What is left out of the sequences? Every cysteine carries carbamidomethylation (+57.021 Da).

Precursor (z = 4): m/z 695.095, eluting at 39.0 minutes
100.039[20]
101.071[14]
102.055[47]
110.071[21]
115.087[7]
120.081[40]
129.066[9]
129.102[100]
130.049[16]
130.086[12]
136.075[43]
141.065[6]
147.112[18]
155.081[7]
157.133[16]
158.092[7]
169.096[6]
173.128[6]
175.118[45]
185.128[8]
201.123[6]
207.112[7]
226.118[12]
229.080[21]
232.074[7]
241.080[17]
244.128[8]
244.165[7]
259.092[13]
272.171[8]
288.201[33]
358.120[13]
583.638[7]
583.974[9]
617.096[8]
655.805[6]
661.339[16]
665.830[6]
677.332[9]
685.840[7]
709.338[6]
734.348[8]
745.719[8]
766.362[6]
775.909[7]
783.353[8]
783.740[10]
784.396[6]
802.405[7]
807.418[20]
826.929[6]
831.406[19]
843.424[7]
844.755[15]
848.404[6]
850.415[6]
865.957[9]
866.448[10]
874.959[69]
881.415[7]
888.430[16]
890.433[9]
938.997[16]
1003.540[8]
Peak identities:
175.118,y1
288.201,y2
661.339,y10 2+
775.909,y12 2+
874.959,y14 2+
583.638,y14 3+
938.997,y15 2+
745.719,y18 3+
783.740,y19 3+
807.418,y20 3+
100.039,b1
229.080,b2
358.120,b3
158.092,y1-NH3
865.957,y14-H2O 2+
866.448,y14-NH3 2+
655.805,b12-H2O 2+
102.055,imm. E
120.081,imm. F
583.974,y14 3+ isotope
Hits:
  [Acetyl]-GEEANDDKKPTTKFELERETELR - 0.99
Modified residues: acetylation on the N-terminus | Elemental formula: C117H189N33O45 | Calculated mass: 2776.3515 Da | Protein: Polyribonucleotide 5'-hydroxyl-kinase Clp1 (CLP1, Q92989) | Location: 2-24 | Organism: Homo sapiens | Order not fixed by the main ion series: D6-K8, P10-T11, T12-K13, F14-E21

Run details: The sample was sourced from Homo sapiens. Experimental condition: material: peripheral blood mononuclear cells; treatment: inflammatory stimulation plus dexamethasone; extract: nuclear proteins; method: Q Exactive LC-MS/MS. Proteins were subjected to digestion with trypsin. Note that fragmentation was by HCD.